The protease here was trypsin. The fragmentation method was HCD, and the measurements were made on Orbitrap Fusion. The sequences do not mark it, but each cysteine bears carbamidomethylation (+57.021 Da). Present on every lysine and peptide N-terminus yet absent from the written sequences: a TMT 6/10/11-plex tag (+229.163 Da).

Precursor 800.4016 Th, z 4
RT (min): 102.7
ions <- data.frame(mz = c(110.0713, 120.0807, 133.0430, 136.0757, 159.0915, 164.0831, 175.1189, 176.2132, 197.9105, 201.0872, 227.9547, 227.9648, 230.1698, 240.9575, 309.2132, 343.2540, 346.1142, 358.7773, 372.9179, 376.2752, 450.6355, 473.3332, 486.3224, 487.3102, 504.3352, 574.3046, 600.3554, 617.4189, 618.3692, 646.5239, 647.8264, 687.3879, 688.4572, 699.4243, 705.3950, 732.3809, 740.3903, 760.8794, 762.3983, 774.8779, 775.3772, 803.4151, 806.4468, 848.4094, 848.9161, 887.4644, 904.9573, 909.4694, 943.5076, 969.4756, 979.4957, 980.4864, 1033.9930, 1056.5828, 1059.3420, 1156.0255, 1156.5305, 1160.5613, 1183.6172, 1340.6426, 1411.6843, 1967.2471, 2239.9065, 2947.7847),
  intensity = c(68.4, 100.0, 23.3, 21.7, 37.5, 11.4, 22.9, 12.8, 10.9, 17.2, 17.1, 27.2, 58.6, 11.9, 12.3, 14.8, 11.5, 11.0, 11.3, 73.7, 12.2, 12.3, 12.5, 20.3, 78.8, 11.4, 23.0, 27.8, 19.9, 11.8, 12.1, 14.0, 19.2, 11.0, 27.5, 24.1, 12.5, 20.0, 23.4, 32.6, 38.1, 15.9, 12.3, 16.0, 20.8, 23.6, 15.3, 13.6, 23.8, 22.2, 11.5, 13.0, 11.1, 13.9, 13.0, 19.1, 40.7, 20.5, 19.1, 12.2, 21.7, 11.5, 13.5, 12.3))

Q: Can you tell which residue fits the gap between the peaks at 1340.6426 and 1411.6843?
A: Delta = 71.0417; match: alanine (A) (residue mass 71.0371).

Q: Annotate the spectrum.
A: imm(H) 110.0713; imm(F) 120.0807; imm(C(cam)) 133.0430; int. AE 201.0872; tag ion 230.1698; y3²⁺ 309.2132; y1 376.2752; y2-H2O 486.3224; y2-NH3 487.3102; y2 504.3352; y3 617.4189; y4 688.4572; b5 762.3983; b12²⁺ 774.8779; b12²⁺ 13C 775.3772; b13²⁺ 848.4094; b13²⁺ 13C 848.9161; b14²⁺ 904.9573; b6 909.4694; b15²⁺ 969.4756; b16²⁺ 1033.9930; b18²⁺ 1156.0255; b8 1156.5305; b10 1340.6426; b11 1411.6843

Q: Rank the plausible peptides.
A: VNFDGFCSIAAHFLEEEDAEAIQK
Chance of being right: 99%

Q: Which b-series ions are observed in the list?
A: b5, b6, b8, b10, b11, b12, b13, b14, b15, b16 and b18.

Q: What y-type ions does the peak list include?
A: y1, y2, y3 and y4.

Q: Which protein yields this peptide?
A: GEO07854p1 (TpnC25D, Q9VMT2), residues 61 to 84.